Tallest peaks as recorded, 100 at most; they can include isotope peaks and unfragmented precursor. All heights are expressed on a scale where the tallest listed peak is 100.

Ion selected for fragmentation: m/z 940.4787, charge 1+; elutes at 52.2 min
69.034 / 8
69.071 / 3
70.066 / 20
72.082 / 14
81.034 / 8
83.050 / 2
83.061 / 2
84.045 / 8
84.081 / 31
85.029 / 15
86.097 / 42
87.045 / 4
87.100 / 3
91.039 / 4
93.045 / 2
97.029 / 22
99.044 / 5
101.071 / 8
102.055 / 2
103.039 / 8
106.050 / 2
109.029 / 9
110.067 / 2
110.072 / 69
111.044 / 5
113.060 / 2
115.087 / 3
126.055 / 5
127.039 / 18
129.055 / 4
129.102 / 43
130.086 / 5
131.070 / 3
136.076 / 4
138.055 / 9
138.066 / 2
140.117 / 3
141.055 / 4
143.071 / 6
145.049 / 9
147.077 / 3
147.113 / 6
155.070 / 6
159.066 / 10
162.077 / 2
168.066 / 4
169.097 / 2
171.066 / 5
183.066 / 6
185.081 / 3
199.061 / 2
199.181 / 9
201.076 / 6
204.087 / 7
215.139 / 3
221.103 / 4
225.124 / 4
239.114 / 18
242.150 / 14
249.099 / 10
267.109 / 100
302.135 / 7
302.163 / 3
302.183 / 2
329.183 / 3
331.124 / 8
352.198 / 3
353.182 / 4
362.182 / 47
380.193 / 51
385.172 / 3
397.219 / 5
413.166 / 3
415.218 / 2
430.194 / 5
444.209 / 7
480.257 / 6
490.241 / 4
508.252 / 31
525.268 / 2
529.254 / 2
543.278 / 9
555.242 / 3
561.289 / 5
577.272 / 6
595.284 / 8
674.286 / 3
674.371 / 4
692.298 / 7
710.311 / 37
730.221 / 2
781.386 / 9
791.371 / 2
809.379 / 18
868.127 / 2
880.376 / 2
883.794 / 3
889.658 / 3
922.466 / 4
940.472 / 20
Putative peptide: HEIQSDVL
Confidence: 99%
PTMs: none; Molecular formula: C40H65N11O15; Calculated mass: 939.4662 Da; Precursor mass error: +5.6 ppm; Explained intensity: 54%; Cleavages seen: 6 of 7; From protein: DNA-directed RNA polymerase II subunit RPB3 (POLR2C, P19387); Species: Homo sapiens; Precursor neutral mass: 939.471 Da; Residues whose order the peaks leave open: H1-E2
Assignments:
mz,ion
72.08,imm V
84.05,imm E-H2O
86.10,imm L/I
87.10,imm L/I 13C
101.07,imm Q
102.06,imm E
110.07,imm H
239.11,a2
242.15,internal IQ
267.11,b2
302.14,internal SDV
329.18,internal IQS
331.12,internal QSD
352.20,a3
380.19,b3
415.22,y4-H2O
430.19,internal QSDV
444.21,internal IQSD
480.26,a4
490.24,b4-H2O
508.25,b4
543.28,y5-H2O
561.29,y5
577.27,b5-H2O
595.28,b5
674.37,y6
692.30,b6-H2O
710.31,b6
781.39,a7
791.37,b7-H2O
809.38,b7
922.47,parent-H2O
940.47,parent

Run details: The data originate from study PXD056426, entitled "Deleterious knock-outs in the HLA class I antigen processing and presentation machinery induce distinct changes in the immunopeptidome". Sample organism: Homo sapiens. Sample conditions: strain: HAP1; material: cultured cells; extract: HLA class I immunopeptides (W6/32 immunoprecipitation). The experiment did not involve protease digestion of the sample. Which instrument and fragmentation? Q Exactive HF and HCD.